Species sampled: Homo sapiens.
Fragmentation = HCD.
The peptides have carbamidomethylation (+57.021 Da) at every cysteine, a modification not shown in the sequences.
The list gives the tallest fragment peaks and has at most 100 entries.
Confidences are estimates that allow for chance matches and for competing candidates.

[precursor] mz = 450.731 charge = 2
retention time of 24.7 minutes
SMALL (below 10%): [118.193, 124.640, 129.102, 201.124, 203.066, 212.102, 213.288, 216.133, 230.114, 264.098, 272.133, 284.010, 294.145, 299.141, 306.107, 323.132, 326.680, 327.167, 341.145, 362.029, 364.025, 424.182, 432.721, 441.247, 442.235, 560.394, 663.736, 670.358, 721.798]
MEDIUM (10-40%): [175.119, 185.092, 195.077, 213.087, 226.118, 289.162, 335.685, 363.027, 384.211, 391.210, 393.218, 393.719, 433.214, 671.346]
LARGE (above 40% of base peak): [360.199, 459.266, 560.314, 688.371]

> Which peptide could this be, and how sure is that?
DPQTVANR [0.99]

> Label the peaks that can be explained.
y1+: 175.12
y2+: 289.16
y3+: 360.20
y4+: 459.27
y5+: 560.31
y6+: 688.37
y7++: 393.22
b2+: 213.09
b3+: 341.15
y2-NH3+: 272.13
y6-H2O+: 670.36
y6-NH3+: 671.35
y6-H2O++: 335.69
y7-H2O++: 384.21
b2-H2O+: 195.08
b3-H2O+: 323.13
b4-H2O+: 424.18
a2+: 185.09
int(TV): 201.12
int(QT-H2O): 212.10
int(PQ): 226.12
int(QT): 230.11
int(PQT): 327.17